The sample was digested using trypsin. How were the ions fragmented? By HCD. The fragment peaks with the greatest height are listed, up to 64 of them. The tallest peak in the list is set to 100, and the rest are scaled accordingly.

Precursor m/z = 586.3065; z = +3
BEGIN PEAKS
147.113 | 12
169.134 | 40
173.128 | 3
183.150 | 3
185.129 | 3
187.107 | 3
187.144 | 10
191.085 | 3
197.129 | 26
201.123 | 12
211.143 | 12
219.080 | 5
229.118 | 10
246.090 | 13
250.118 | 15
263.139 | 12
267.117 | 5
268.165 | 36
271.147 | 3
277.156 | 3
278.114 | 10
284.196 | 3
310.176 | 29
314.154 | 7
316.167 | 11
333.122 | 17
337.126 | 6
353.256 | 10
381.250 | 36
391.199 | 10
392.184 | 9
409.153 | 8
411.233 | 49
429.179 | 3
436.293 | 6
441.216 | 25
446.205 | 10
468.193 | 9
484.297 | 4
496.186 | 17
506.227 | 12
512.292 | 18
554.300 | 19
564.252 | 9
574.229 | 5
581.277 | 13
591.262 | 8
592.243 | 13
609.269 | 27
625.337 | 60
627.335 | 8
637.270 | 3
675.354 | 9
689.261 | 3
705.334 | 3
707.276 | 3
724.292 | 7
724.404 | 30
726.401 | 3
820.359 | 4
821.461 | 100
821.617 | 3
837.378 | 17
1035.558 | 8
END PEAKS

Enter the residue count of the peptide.
15 residues in total.

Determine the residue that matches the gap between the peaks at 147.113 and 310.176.
It works out to 163.063, which fits tyrosine (Y) (residue mass 163.063).

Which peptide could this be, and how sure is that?
* ISMNYLDVPVALMYK, 0.99

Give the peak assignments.
y1 = 147.113, int(VP-CO) = 169.134, a2 = 173.128, int(AL) = 185.129, int(SM-CO) = 191.085, int(VP) = 197.129, b2 = 201.123, int(SM) = 219.080, int(LD) = 229.118, int(MN) = 246.090, int(NY-CO) = 250.118, int(PVA) = 268.165, int(YL) = 277.156, int(NY) = 278.114, int(VAL) = 284.196, y2 = 310.176, b3-H2O = 314.154, int(ALM) = 316.167, int(SMN) = 333.122, int(PVAL) = 381.250, int(NYL) = 391.199, int(YLD) = 392.184, int(MNY) = 409.153, y7 2+ = 411.233, b4-NH3 = 429.179, y3 = 441.216, b4 = 446.205, int(SMNY) = 496.186, int(NYLD) = 506.227, int(PVALM) = 512.292, y4 = 554.300, a5 = 581.277, b5-H2O = 591.262, b5-NH3 = 592.243, b5 = 609.269, y5 = 625.337, int(PVALMY) = 675.354, b6-NH3 = 705.334, y6 = 724.404, b7-NH3 = 820.359, y7 = 821.461, b7 = 837.378, y9 = 1035.558

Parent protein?
Outer membrane protein beta-barrel domain-containing protein (B9G79_16855, A0A1Z3NCF5, Bdellovibrio bacteriovorus), residues 99 to 113.

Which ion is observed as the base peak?
That peak, m/z 821.461, is y7: the last 7 residues (PVALMYK), charge 1+.

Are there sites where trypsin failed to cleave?
None present.

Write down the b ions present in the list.
b2, b4, b5 and b7.